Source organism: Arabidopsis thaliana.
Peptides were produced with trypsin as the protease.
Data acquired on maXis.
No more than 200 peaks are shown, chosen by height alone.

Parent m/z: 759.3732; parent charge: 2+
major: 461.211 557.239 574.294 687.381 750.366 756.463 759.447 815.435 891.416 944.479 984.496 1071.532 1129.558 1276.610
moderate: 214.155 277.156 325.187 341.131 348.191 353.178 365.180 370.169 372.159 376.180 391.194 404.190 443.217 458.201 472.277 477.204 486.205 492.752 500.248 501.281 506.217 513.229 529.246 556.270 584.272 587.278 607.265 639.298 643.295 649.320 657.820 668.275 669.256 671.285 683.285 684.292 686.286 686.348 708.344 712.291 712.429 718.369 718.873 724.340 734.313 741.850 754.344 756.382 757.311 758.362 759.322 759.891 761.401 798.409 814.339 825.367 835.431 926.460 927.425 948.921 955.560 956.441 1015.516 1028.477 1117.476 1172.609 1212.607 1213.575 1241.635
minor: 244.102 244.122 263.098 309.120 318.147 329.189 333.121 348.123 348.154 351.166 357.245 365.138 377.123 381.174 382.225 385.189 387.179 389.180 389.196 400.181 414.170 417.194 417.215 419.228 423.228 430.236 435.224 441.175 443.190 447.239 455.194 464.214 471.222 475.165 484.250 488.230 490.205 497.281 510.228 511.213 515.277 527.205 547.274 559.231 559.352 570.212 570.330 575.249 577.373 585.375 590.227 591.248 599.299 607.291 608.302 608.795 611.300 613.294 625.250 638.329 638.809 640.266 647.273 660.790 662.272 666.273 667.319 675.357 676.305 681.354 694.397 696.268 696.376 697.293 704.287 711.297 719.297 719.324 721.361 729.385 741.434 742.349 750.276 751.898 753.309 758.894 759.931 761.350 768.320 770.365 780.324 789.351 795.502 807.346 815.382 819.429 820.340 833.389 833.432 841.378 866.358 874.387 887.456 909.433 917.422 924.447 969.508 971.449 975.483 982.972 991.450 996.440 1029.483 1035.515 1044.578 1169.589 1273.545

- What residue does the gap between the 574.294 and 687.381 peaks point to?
  Here the gap is 113.087, a match for leucine or isoleucine (L/I) with its residue mass of 113.084.

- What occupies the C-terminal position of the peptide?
  That is arginine (R).

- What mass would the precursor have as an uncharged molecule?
  Using (m/z − 1.00728) × 2, the mass is 1516.732 Da.

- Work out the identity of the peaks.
  m/z 214.155: a2
m/z 325.187: b3-CH4SO
m/z 333.121: M(+15.99)NA internal
m/z 372.159: b3-NH3
m/z 400.181: LGND internal
m/z 404.190: y3
m/z 443.190: NAEQ internal
m/z 461.211: y4
m/z 486.205: b4-NH3
m/z 557.239: b5-NH3
m/z 574.294: y5
m/z 686.286: b6-NH3
m/z 687.381: y6
m/z 750.366: precursor-H2O 2+
m/z 798.409: y7-NH3
m/z 814.339: b7-NH3
m/z 815.435: y7
m/z 926.460: y8-H2O
m/z 927.425: b8-NH3
m/z 944.479: y8
m/z 1015.516: y9
m/z 1129.558: y10

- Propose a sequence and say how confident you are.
  1) QIM(+15.99)NAEQLLGNDR [confident]